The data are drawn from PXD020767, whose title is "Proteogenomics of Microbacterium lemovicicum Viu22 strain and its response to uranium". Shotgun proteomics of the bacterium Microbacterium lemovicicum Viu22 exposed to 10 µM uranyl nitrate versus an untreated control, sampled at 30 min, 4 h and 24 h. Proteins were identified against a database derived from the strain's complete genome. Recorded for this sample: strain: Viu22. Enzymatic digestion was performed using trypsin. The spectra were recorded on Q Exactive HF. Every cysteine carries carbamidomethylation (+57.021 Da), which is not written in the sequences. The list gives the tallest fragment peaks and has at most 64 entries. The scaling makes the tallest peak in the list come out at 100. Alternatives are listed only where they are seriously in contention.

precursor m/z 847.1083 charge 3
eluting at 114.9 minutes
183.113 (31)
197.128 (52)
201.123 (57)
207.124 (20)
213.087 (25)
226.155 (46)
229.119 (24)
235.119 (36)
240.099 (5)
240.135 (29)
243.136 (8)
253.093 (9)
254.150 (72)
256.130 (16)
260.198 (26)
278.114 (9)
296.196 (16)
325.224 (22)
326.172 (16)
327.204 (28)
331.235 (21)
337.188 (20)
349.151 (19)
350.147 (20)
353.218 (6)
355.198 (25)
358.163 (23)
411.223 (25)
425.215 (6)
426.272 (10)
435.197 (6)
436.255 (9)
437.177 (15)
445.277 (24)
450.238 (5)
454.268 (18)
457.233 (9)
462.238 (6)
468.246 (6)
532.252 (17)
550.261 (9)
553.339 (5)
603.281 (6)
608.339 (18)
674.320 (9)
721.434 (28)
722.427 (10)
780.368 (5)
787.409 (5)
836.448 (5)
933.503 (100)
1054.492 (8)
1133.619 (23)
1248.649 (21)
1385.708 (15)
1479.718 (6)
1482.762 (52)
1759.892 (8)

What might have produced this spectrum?
1) VTGPVVDIEFPHDSIPDIYNALK - almost certain

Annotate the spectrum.
260.198 (y2 +LK); 331.235 (y3 +A); 445.277 (y4 +N); 608.339 (y5 +Y); 721.434 (y6 +I); 836.448 (y7 +D); 933.503 (y8 +P); 1133.619 (y10 +SI); 1248.649 (y11 +D); 1385.708 (y12 +H); 1482.762 (y13 +P); 201.123 (b2 +VT); 355.198 (b4 +GP); 454.268 (b5 +V); 553.339 (b6 +V); 183.113 (b2-H2O); 240.135 (b3-H2O); 337.188 (b4-H2O); 436.255 (b5-H2O); 327.204 (a4); 426.272 (a5); 197.128 (PV internal); 207.124 (PH-CO internal); 213.087 (PD internal); 229.119 (DI internal); 235.119 (PH internal); 243.136 (IE internal); 253.093 (HD internal); 254.150 (GPV internal); 256.130 (TGP internal); 278.114 (YN internal); 296.196 (PVV internal); 326.172 (IPD internal); 349.151 (YNA internal); 350.147 (PHD internal); 353.218 (GPVV internal); 358.163 (DIE internal); 411.223 (PVVD internal); 437.177 (PHDS internal); 457.233 (VDIE internal); 462.238 (IYNA internal); 550.261 (PHDSI internal); 603.281 (PDIYN internal); 674.320 (PDIYNA internal)

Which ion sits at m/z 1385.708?
m/z 1385.708: y12, the last 12 residues (HDSIPDIYNALK), charge 1+.

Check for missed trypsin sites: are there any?
No site was missed.